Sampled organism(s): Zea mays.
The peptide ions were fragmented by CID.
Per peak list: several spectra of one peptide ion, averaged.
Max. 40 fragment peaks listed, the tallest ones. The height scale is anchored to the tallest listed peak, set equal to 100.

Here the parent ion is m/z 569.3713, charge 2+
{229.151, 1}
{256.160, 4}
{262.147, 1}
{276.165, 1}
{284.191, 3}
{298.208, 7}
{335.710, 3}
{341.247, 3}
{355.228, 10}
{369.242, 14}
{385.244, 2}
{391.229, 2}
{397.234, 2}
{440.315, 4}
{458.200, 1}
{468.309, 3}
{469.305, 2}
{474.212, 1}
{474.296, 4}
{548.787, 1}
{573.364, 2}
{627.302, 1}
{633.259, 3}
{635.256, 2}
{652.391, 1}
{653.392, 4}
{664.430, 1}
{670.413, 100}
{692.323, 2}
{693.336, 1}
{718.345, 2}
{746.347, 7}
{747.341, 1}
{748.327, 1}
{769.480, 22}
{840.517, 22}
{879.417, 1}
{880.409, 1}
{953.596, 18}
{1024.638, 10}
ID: IALAVPVLVSR
Estimated confidence: 0.99
Modifications: none
Formula: C53H96N14O13
Theoretical neutral mass: 1136.7281 Da
Explained intensity: 87%
Bonds covered: 8 of 10
Labelled peaks:
{229.151, 1} [?]
{256.160, 4} [int(ALA)]
{262.147, 1} [y2]
{276.165, 1} [?]
{284.191, 3} [int(LAV)]
{298.208, 7} [b3]
{335.710, 3} [y6++]
{341.247, 3} [a4]
{355.228, 10} [int(ALAV)]
{369.242, 14} [b4]
{385.244, 2} [y7++]
{391.229, 2} [?]
{397.234, 2} [?]
{440.315, 4} [a5]
{458.200, 1} [?]
{468.309, 3} [b5]
{469.305, 2} [b5 isotope]
{474.212, 1} [?]
{474.296, 4} [y4]
{548.787, 1} [?]
{573.364, 2} [y5]
{627.302, 1} [?]
{633.259, 3} [?]
{635.256, 2} [?]
{652.391, 1} [?]
{653.392, 4} [y6-NH3]
{664.430, 1} [b7]
{670.413, 100} [y6]
{692.323, 2} [?]
{693.336, 1} [?]
{718.345, 2} [?]
{746.347, 7} [?]
{747.341, 1} [?]
{748.327, 1} [?]
{769.480, 22} [y7]
{840.517, 22} [y8]
{879.417, 1} [?]
{880.409, 1} [?]
{953.596, 18} [y9]
{1024.638, 10} [y10]